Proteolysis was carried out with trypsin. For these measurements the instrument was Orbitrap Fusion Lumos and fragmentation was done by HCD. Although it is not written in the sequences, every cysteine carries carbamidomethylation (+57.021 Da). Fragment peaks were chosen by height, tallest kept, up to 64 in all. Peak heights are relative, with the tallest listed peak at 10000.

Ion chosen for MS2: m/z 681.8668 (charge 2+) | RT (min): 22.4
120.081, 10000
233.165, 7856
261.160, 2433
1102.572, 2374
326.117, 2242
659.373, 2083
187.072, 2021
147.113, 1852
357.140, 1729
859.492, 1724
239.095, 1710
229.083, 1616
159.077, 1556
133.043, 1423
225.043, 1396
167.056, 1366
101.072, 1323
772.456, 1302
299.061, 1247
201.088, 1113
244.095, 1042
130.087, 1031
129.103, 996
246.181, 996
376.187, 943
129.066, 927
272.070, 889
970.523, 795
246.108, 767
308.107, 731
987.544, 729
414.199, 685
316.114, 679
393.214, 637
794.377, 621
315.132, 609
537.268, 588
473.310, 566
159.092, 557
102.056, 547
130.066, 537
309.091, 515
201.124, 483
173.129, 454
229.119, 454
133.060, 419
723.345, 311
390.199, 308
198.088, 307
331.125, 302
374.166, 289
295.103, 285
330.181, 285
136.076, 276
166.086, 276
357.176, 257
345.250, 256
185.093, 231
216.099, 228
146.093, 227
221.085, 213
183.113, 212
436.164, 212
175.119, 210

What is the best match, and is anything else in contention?
FLDQSLGEQVVK (prob. 99%)

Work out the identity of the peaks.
{"imm Q": 101.072, "imm E": 102.056, "imm F": 120.081, "y1-H2O": 129.103, "y1-NH3": 130.087, "y1": 147.113, "internal-GE-CO": 159.077, "internal-SL-CO": 173.129, "internal-SL-H2O": 183.113, "internal-GE": 187.072, "internal-QS-H2O": 198.088, "internal-SL": 201.124, "internal-QS": 216.099, "internal-LD": 229.119, "a2": 233.165, "internal-DQ": 244.095, "y2": 246.181, "b2": 261.160, "internal-GEQ": 315.132, "internal-DQS": 331.125, "y3": 345.250, "internal-LDQ": 357.176, "b3": 376.187, "internal-GEQV": 414.199, "y4": 473.310, "y6": 659.373, "y7": 772.456, "y8": 859.492, "y9-NH3": 970.523, "y9": 987.544, "y10": 1102.572}

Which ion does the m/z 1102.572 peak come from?
That peak, m/z 1102.572, is y10: the last 10 residues (DQSLGEQVVK), charge 1+.

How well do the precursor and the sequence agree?
Since the calculated m/z is 681.8668, the error works out to 0.0 ppm.

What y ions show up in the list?
y1, y2, y3, y4, y6, y7, y8, y9 and y10.